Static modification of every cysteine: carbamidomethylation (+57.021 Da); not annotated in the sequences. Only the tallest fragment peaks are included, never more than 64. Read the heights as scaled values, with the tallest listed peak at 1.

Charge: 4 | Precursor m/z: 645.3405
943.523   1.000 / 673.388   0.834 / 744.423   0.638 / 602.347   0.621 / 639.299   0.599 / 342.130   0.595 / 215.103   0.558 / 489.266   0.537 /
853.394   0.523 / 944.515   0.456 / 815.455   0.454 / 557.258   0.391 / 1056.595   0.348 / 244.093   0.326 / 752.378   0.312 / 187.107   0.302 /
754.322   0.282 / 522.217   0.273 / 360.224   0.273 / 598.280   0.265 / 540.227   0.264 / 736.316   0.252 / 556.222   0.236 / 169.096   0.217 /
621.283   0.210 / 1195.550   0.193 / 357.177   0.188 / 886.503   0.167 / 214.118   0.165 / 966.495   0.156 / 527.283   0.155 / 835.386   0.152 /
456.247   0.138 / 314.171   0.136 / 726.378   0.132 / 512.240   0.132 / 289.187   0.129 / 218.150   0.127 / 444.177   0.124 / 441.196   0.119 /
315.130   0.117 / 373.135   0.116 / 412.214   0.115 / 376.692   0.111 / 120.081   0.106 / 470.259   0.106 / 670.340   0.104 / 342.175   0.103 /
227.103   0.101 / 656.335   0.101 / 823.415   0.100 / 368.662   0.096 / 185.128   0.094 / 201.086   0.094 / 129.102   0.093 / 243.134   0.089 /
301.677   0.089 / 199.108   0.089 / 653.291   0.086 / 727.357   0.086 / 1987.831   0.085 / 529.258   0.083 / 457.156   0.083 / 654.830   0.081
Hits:
1. VDPEDPTVIAENELLGAAAAIEAAAK: 90%
Formula: C112H184N28O41; Calculated mass: 2577.3174 Da; Precursor mass error: +6.0 ppm; Bonds covered: 17 of 25; Species: Homo sapiens; Measured neutral mass: 2577.333 Da
Ions assigned:
129.102	y(1)-H2O
185.128	internal IA
187.107	a(2)
199.108	internal PT
201.086	internal AE
214.118	internal AAA
215.103	b(2)
218.150	y(2)
227.103	internal PE
243.134	internal EL
244.093	internal EN
289.187	y(3)
301.677	y(6) 2+
314.171	internal IAE
315.130	internal AEN
342.130	internal DPE
357.177	internal NEL
360.224	y(4)
373.135	internal ENE
441.196	b(4)
457.156	internal DPED
470.259	internal NELL
489.266	y(5)
540.227	internal PEDPT
556.222	b(5)
602.347	y(6)
639.299	internal PEDPTV
673.388	y(7)
736.316	b(7)-H2O
744.423	y(8)
754.322	b(7)
815.455	y(9)
835.386	b(8)-H2O
853.394	b(8)
886.503	y(10)
943.523	y(11)
966.495	b(9)
1056.595	y(12)

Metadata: The sample originates from Homo sapiens. Experimental condition: material: L-PRF conditioned medium; extract: conditioned medium, 3 kDa ultrafiltration. Proteolytic enzyme: trypsin. The mass spectrometer used was LTQ Orbitrap Elite, with HCD as the fragmentation method.